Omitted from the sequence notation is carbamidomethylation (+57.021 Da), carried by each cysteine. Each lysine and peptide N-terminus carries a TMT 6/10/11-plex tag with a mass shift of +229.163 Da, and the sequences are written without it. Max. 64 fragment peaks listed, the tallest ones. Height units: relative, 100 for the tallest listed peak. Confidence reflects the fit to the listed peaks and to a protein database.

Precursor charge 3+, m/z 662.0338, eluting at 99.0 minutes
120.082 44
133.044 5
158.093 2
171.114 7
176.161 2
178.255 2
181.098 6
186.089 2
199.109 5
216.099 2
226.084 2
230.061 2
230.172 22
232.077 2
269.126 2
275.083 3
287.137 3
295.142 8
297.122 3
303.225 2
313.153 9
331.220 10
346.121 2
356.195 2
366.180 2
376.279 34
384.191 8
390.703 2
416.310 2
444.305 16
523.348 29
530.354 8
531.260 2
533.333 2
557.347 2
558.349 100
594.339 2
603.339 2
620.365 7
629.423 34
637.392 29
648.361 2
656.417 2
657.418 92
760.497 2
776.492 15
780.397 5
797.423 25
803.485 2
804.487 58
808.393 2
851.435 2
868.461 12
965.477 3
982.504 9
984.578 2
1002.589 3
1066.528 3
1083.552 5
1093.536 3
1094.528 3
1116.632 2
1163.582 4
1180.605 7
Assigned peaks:
y1 +K: 376.279
y2 +F: 523.348
y3 +N: 637.392
y4 +C: 797.423
y5 +A: 868.461
y6 +N: 982.504
y7 +T: 1083.552
y8 +P: 1180.605
b1 +T: 331.220
b2 +L: 444.305
b3 +N: 558.349
b4 +V: 657.418
b5 +F: 804.487
b7 +PT: 1002.589
b8 +N: 1116.632
y3-NH3: 620.365
y4-NH3: 780.397
y4-NH3 2+: 390.703
y5-NH3: 851.435
y6-NH3: 965.477
y7-NH3: 1066.528
y8-NH3: 1163.582
b7-H2O: 984.578
a1: 303.225
a2: 416.310
a3: 530.354
a4: 629.423
a5: 776.492
internal-NA-CO: 158.093
internal-PT-CO: 171.114
internal-PT-H2O: 181.098
internal-NA: 186.089
internal-PT: 199.109
internal-TN: 216.099
internal-AC: 232.077
internal-TNA-H2O: 269.126
internal-CN: 275.083
internal-TNA: 287.137
internal-PTN-H2O: 295.142
internal-PTN: 313.153
internal-NAC: 346.121
internal-PTNA: 384.191
immonium F: 120.082
immonium C(cam): 133.044
cleaved tag: 230.172
Ranking:
1. TLNVFPTNACNFK, probability 99%
Chemical formula: C84[13C]8H144N20[15N]2O24S
Calculated monoisotopic mass: 1983.0654 Da
Share of listed intensity explained: 94%
Cleavages seen: 12 of 12
Species: Desulfitobacterium hafniense
Order taken from the database: none

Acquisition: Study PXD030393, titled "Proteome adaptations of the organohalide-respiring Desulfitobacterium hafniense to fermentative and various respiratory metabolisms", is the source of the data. The specimen is from Desulfitobacterium hafniense DCB-2. Conditions of this sample: strain: DCB-2; material: cells; extract: OFF-Gel peptide fraction; fraction: 12. Digest: trypsin. Instrument: Orbitrap Fusion Lumos; fragmentation: HCD.